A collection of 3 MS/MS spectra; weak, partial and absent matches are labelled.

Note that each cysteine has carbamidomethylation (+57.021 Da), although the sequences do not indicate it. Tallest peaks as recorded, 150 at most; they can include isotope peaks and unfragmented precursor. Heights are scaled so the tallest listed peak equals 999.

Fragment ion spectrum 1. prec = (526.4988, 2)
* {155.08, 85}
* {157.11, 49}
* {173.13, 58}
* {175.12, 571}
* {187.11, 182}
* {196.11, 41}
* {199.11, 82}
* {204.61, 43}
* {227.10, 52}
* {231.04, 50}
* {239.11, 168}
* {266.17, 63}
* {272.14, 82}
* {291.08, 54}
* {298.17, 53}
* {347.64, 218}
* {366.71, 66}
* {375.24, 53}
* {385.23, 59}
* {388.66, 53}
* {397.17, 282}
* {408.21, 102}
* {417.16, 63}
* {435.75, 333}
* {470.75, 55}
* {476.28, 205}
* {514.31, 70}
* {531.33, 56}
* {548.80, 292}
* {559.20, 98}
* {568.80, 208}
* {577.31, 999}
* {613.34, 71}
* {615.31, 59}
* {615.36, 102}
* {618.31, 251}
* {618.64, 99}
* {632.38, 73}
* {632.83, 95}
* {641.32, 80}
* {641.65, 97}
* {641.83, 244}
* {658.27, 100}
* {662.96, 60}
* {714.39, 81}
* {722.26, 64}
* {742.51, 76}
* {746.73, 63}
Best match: no confident match

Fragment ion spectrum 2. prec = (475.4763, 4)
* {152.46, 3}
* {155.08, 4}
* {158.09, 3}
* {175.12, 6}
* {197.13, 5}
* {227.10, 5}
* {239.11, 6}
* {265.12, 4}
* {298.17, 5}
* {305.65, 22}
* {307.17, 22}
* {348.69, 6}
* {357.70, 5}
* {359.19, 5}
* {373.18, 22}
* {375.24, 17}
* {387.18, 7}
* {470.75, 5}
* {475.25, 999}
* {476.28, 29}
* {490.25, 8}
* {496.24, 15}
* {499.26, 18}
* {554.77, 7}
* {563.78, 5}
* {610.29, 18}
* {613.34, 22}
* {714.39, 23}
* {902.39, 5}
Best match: unknown

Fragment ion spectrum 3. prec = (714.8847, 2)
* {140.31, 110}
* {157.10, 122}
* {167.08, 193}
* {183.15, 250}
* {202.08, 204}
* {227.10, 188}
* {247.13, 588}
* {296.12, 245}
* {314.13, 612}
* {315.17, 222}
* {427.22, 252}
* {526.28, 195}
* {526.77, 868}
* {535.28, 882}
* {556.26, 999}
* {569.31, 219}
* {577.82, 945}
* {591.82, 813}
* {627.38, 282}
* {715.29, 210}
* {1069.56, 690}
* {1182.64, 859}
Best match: PSELEKALSNLID
Confidence in the match: high
Assignments:
a(2)	157.10
b(2)-18	167.08
internal SN	202.08
y(2)	247.13
b(3)-18	296.12
b(3)	314.13
internal LSN	315.17
b(4)	427.22
b(10)-18(2+)	526.28
b(10)-17(2+)	526.77
b(10)(2+)	535.28
b(5)	556.26
b(11)(2+)	591.82
b(10)	1069.56
b(11)	1182.64

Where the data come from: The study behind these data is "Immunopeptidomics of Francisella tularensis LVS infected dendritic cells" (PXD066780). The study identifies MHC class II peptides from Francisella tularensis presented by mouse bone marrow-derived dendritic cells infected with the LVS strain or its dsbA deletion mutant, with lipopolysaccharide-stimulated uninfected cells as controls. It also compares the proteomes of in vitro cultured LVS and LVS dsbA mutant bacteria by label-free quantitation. Prep note: protease digestion skipped. The mass spectrometer used for acquisition was Q Exactive.